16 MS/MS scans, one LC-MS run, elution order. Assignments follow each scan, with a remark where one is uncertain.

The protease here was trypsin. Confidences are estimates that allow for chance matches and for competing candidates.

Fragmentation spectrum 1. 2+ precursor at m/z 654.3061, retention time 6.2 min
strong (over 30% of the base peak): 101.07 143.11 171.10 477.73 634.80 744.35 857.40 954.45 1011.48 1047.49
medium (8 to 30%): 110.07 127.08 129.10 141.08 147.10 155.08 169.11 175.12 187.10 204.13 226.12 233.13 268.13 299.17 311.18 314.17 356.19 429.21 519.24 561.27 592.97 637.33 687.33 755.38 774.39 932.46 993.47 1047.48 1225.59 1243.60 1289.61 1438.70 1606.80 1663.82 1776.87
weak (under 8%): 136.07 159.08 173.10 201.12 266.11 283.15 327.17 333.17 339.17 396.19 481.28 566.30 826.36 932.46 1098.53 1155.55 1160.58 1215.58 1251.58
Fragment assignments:
175.12 y1
566.30 y4
637.33 y5
774.39 y6
932.46 y8
1047.49 y9
1160.58 y10
233.13 a2
110.07 H immonium
Putative peptide: M(ox)IDGTHAEYVR
Match confidence: 0.90
PTMs: oxidation on M1 | Formula: C55H86N16O19S | Intensity explained: 12% | Termini: one end was not made by the enzyme

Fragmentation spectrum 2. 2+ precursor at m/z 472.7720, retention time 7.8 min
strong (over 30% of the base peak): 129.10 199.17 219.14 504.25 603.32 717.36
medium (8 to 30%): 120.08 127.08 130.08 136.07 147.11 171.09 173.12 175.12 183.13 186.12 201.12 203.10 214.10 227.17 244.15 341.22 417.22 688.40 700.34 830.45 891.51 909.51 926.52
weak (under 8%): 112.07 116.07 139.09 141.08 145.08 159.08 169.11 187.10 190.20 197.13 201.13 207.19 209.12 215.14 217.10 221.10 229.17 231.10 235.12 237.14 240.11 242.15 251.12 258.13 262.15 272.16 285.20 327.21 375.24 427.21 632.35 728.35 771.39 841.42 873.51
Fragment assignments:
175.12 y1
417.22 y4
504.25 y5
603.32 y6
717.36 y7
830.45 y8
341.22 b3
700.34 y7-NH3
Putative peptide: LLNVSGNAR with an M+1 precursor
Match confidence: 0.99
PTMs: none | Formula: C39H70N14O13 | Intensity explained: 33%

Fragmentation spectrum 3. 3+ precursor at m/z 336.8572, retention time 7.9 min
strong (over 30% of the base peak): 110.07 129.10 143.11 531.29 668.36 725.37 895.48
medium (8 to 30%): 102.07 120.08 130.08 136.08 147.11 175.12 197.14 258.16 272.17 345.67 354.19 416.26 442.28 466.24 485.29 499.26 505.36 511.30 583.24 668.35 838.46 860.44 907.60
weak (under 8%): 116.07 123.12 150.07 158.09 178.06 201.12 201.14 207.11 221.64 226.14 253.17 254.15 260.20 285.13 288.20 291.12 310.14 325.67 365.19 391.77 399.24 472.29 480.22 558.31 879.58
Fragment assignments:
175.12 y1
288.20 y2
416.26 y3
531.29 y4
668.35 y5
725.37 y6
838.46 y7
895.48 y8
158.09 y1-NH3
399.24 y3-NH3
365.19 internal-GLGH
110.07 H immonium
Putative peptide: LGLGHN(deam)QIR
Match confidence: 0.99
PTMs: deamidation on N6 | Formula: C43H73N15O13 | Intensity explained: 38%

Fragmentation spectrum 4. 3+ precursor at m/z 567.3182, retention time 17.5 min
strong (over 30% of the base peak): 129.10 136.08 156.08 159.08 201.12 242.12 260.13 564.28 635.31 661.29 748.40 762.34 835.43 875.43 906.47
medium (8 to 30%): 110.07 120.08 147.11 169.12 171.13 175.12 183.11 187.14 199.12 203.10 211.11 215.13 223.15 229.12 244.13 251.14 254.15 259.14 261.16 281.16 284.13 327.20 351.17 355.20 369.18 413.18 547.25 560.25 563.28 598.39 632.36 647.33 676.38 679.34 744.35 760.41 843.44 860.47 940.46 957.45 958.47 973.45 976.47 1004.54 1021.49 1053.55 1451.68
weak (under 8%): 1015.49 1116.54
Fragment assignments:
147.11 y1
598.39 y6
973.45 b7
635.31 b10++
129.10 y1-H2O
120.08 F immonium
Putative peptide: WFRPEQEKPAAVLK with an M+1 precursor
Match confidence: 0.50

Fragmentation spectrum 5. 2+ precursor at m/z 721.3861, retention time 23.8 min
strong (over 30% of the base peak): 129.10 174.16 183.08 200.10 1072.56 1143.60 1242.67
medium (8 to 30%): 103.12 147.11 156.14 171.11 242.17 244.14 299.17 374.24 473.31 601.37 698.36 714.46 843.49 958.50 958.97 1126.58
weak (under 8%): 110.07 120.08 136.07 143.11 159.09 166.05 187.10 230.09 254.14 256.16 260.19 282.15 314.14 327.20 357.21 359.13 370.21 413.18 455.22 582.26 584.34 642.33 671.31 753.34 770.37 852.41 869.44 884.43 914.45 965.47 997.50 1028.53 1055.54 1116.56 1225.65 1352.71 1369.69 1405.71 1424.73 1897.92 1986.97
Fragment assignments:
260.19 y2
374.24 y3
473.31 y4
601.37 y5
714.46 y6
843.49 y7
1072.56 y9
1143.60 y10
1242.67 y11
200.10 b2
299.17 b3
370.21 b4
129.10 y1-H2O
357.21 y3-NH3
584.34 y5-NH3
1055.54 y9-NH3
1126.58 y10-NH3
1225.65 y11-NH3
1352.71 y12-H2O
282.15 b3-NH3
582.26 b6-NH3
Putative peptide: AQVANDELQVNIK
Match confidence: 0.99
PTMs: none | Formula: C61H104N18O22 | Intensity explained: 57% | Termini: one end was not made by the enzyme

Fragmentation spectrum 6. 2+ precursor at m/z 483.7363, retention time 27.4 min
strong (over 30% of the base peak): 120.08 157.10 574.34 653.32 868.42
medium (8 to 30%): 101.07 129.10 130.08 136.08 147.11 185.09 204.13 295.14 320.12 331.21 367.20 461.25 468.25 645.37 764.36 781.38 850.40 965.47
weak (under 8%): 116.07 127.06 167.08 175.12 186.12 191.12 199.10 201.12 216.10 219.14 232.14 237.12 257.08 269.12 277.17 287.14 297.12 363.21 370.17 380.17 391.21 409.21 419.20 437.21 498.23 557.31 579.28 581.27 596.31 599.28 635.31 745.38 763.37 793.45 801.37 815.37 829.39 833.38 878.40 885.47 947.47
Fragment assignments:
147.11 y1
204.13 y2
367.20 y3
468.25 y4
498.23 b4
599.28 b5
579.28 y5-H2O
581.27 b5-H2O
965.47 precursor
136.08 Y immonium
Putative peptide: DRPETYGK with an M+1 precursor
Match confidence: 0.60

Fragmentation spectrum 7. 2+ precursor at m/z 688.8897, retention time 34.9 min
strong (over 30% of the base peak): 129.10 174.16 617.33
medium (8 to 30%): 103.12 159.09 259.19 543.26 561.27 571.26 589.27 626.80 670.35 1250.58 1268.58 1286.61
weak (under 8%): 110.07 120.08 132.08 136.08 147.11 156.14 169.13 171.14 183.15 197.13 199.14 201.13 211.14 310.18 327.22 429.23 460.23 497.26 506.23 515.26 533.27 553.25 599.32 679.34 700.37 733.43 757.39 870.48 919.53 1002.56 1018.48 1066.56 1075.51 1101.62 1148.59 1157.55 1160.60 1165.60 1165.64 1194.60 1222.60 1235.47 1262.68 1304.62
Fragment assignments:
147.11 y1
733.43 y7
919.53 y9
1066.56 y10
1165.64 y11
1262.68 y12
211.14 b2
700.37 b7
870.48 b9
129.10 y1-H2O
1002.56 y10-CH4SO
1148.59 y11-NH3
183.15 a2
136.08 Y immonium
Putative peptide: IPVM(ox)SVGLGPVYK with an M+1 precursor
Match confidence: 0.90
PTMs: oxidation on M4 | Formula: C64H106N14O17S | Intensity explained: 30%

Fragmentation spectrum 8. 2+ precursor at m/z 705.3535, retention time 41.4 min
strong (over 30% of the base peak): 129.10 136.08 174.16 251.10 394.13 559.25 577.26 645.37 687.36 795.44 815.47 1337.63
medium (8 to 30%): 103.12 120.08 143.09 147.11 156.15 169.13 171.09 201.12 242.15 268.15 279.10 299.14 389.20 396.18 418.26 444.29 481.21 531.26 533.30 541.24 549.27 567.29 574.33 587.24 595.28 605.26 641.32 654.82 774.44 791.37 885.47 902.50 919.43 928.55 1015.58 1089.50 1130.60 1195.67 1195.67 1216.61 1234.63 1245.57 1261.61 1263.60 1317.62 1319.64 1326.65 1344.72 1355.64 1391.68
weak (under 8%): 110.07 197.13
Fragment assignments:
418.26 y4
533.30 y5
774.44 y7
902.50 y8
1015.58 y9
1130.60 y10
279.10 b2
394.13 b3
129.10 y1-H2O
885.47 y8-NH3
1245.57 b11-NH3
251.10 a2
136.08 Y immonium
Putative peptide: DYDLQQIDSAIK with an M+1 precursor
Match confidence: 0.99
PTMs: none | Formula: C61H97N15O23 | Intensity explained: 30%

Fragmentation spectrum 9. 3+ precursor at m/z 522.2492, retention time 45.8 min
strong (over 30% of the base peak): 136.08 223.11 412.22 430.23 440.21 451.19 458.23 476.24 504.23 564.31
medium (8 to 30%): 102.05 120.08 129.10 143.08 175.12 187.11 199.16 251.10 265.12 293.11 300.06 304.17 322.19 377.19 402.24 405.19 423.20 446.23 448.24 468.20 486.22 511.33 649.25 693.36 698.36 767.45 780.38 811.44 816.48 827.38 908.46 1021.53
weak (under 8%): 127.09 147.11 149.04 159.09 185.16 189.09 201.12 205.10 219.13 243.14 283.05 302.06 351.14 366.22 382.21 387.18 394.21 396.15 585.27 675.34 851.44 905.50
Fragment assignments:
175.12 y1
322.19 y2
564.31 y4
693.36 y5
780.38 y6
851.44 y7
908.46 y8
1021.53 y9
251.10 b2
675.34 y5-H2O
396.15 b3-H2O
223.11 a2
102.05 E immonium
120.08 F immonium
136.08 Y immonium
Putative peptide: SYYELGASELEFR with an M+1 precursor
Match confidence: 0.99
PTMs: none | Formula: C71H102N16O24 | Intensity explained: 26%

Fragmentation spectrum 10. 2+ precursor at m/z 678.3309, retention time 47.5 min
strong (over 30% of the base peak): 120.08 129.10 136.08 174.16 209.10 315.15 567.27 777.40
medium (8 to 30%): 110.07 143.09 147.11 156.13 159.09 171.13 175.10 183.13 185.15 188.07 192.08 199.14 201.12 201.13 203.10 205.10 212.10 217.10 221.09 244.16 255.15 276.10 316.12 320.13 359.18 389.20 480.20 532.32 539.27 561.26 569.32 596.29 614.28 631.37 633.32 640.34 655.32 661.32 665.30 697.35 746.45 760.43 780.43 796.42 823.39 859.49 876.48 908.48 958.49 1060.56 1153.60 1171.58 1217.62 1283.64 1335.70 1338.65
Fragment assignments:
205.10 y1
480.20 y3
209.10 b2
567.27 b5
777.40 b7
389.20 b7++
876.48 b8
539.27 a5
110.07 H immonium
120.08 F immonium
159.09 W immonium
Putative peptide: AHPNFPIVM(ox)QW
Match confidence: 0.99
PTMs: oxidation on M9 | Formula: C64H90N16O15S | Intensity explained: 22% | Termini: one end was not made by the enzyme

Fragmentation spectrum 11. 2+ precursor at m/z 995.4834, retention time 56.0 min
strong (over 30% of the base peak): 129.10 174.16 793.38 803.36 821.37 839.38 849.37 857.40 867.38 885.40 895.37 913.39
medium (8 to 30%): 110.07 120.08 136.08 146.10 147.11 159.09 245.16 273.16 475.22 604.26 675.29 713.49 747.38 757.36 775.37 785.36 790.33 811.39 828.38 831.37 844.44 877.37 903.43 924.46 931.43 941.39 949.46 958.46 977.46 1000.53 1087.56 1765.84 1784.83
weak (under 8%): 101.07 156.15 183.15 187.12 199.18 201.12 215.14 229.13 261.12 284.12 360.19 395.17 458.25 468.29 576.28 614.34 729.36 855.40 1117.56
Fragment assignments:
147.11 y1
614.34 y5
844.44 y7
1000.53 y9
1087.56 y10
273.16 b2
360.19 b3
475.22 b4
604.26 b5
675.29 b6
790.33 b7
129.10 y1-H2O
468.29 y4-NH3
885.40 b8-H2O
245.16 a2
101.07 Q immonium
120.08 F immonium
Putative peptide: (+26)-VFSDEADLSGVTEEQPLK
Match confidence: 0.90
PTMs: an acetaldehyde adduct on the N-terminus | Intensity explained: 24%

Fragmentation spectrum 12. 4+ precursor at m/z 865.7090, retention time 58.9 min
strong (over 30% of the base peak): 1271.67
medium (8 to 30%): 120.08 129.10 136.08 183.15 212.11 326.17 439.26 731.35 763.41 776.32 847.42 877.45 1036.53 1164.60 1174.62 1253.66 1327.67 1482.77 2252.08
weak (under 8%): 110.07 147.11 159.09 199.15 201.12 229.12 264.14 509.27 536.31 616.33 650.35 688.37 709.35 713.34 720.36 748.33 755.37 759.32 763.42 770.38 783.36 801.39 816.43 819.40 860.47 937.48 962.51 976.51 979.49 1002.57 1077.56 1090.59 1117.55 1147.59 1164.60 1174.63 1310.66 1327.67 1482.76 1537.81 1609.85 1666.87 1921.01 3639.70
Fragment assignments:
763.41 y7
877.45 y8
976.51 y9
1077.56 y10
1174.62 y11
1271.67 y12
1482.77 y14
1921.01 y18
937.48 b8
1036.53 b9
1164.60 b10
1327.67 b11
1537.81 b13
1253.66 y12-H2O
847.42 y16-NH3++
1147.59 b10-NH3
1310.66 b11-NH3
201.12 internal-TV
229.12 internal-ID
326.17 internal-PID
439.26 internal-IPID
509.27 internal-PPTVN
536.31 internal-PIPID
650.35 internal-PIDIPN
688.37 internal-PIYTNV
136.08 Y immonium
Putative peptide: YGKPIYTNVQYPIPIDIPNPPTVNPTGVYAR with an M+2 precursor
Match confidence: 0.90
PTMs: none | Formula: C162H245N39O45 | Intensity explained: 59%

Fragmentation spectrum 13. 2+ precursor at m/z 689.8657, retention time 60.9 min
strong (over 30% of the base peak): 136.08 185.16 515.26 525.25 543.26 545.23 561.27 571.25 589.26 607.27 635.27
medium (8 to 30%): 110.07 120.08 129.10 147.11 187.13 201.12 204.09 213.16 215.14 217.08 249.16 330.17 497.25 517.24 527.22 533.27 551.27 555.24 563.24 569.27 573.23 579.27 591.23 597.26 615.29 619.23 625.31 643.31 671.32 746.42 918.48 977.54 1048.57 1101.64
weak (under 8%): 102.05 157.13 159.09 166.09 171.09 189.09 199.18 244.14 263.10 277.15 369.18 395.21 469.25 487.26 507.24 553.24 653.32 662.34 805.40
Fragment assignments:
147.11 y1
977.54 y8
1048.57 y9
217.08 b2
330.17 b3
129.10 y1-H2O
189.09 a2
102.05 E immonium
120.08 F immonium
Putative peptide: TDIANDIELFVK with an M+1 precursor
Match confidence: 0.50

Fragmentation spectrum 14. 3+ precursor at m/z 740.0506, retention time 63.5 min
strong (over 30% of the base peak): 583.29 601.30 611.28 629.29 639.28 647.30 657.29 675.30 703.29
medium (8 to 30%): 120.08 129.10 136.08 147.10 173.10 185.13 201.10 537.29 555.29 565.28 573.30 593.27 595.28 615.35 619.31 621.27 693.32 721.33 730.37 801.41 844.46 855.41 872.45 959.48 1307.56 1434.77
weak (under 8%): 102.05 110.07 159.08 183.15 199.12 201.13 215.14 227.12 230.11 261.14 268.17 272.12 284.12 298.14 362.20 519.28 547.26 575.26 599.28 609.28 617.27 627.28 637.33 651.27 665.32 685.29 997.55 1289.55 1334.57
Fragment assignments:
362.20 y3
615.35 y6
730.37 y7
801.41 y8
872.45 y9
959.48 y10
595.28 y12++
272.12 b3
844.46 b8
129.10 y1-H2O
102.05 E immonium
120.08 F immonium
Putative peptide: AEAQFLALLATESAADGPVNTK with an M+1 precursor
Match confidence: 0.90
PTMs: none | Formula: C97H157N25O34 | Intensity explained: 13%

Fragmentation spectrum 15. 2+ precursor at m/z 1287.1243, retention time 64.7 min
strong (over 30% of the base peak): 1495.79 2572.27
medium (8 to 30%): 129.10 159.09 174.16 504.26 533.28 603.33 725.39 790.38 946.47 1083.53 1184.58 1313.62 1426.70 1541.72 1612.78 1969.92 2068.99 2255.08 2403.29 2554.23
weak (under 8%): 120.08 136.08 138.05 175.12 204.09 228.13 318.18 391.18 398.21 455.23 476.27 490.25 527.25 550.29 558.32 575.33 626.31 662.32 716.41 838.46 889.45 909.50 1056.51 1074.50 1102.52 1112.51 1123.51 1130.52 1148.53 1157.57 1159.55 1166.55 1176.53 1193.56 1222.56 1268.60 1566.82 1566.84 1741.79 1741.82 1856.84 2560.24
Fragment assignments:
175.12 y1
533.28 y4
662.32 y5
790.38 y6
889.45 y7
946.47 y8
1083.53 y9
1184.58 y10
1313.62 y11
1426.70 y12
1541.72 y13
1612.78 y14
1741.82 y15
1856.84 y16
1969.92 y17
2068.99 y18
2255.08 y19
318.18 b3
504.26 b4
603.33 b5
716.41 b6
1166.55 y10-H2O
476.27 a4
575.33 a5
391.18 internal-GFW
490.25 internal-GFWV
120.08 F immonium
159.09 W immonium
Putative peptide: LGFWVIDEADLETHGVQEPFNR with an M+1 precursor
Match confidence: 0.99
PTMs: none | Formula: C117H170N30O36 | Intensity explained: 44%

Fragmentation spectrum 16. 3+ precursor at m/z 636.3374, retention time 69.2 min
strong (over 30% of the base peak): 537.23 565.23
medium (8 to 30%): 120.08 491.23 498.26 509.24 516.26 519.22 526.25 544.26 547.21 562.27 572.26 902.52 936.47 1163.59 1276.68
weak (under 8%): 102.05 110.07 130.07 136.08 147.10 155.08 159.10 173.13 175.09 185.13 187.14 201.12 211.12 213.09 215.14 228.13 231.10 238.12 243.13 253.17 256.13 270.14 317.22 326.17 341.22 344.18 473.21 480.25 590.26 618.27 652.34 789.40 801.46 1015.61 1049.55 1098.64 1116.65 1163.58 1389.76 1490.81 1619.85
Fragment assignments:
652.34 y5
789.40 y6
936.47 y7
1049.55 y8
1163.59 y9
1276.68 y10
1389.76 y11
1490.81 y12
1619.85 y13
270.14 b3-H2O
102.05 E immonium
110.07 H immonium
120.08 F immonium
136.08 Y immonium
Putative peptide: SSIETIINIFHQYSVR
Match confidence: 0.99
PTMs: none | Formula: C86H135N23O26 | Intensity explained: 17% | Termini: one end was not made by the enzyme